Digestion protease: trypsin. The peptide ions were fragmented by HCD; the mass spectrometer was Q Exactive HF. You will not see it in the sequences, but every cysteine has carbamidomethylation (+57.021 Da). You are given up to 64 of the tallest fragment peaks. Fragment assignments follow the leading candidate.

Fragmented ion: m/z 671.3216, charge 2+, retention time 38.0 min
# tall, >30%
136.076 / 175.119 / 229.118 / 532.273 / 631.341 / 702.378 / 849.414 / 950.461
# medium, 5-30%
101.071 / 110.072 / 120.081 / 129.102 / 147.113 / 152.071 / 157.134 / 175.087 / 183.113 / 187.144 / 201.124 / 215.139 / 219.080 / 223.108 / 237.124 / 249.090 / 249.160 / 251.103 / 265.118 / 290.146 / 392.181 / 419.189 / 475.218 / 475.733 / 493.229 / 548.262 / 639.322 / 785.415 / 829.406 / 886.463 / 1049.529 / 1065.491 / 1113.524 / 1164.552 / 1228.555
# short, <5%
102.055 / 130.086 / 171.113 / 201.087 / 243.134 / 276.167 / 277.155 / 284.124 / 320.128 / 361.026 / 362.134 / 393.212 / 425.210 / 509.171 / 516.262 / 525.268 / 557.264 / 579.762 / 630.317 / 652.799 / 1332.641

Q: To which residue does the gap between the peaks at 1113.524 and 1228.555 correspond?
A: Between the peaks lies a gap of 115.031, matching aspartate (D), for which the residue mass is 115.027.

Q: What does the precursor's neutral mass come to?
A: That works out to 1340.629 Da: (m/z − 1.00728) × 2.

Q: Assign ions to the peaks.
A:
175.119  y1 +R
290.146  y2 +D
419.189  y3 +E
532.273  y4 +I
631.341  y5 +V
702.378  y6 +A
849.414  y7 +M[Oxidation]
425.210  y7^2+
950.461  y8 +T
475.733  y8^2+
1113.524  y9 +Y
557.264  y9^2+
1228.555  y10 +D
229.118  b2 +LD
392.181  b3 +Y
493.229  b4 +T
785.415  y7-CH4SO
393.212  y7-CH4SO^2+
886.463  y8-CH4SO
1049.529  y9-CH4SO
525.268  y9-CH4SO^2+
548.262  y9-H2O^2+
1164.552  y10-CH4SO
475.218  b4-H2O
201.124  a2
639.322  parent-CH4SO^2+
171.113  AV internal
215.139  IE-CO internal
219.080  M[Oxidation]A internal
237.124  YT-CO internal
243.134  IE internal
249.090  TM[Oxidation] internal
265.118  YT internal
320.128  TM[Oxidation]A internal
102.055  E immonium
136.076  Y immonium

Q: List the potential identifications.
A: LDYTM[Oxidation]AVIEDR, high

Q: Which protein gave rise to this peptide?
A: Membrane protein (H16_A0993, Q0KCY5), residues 99 to 109.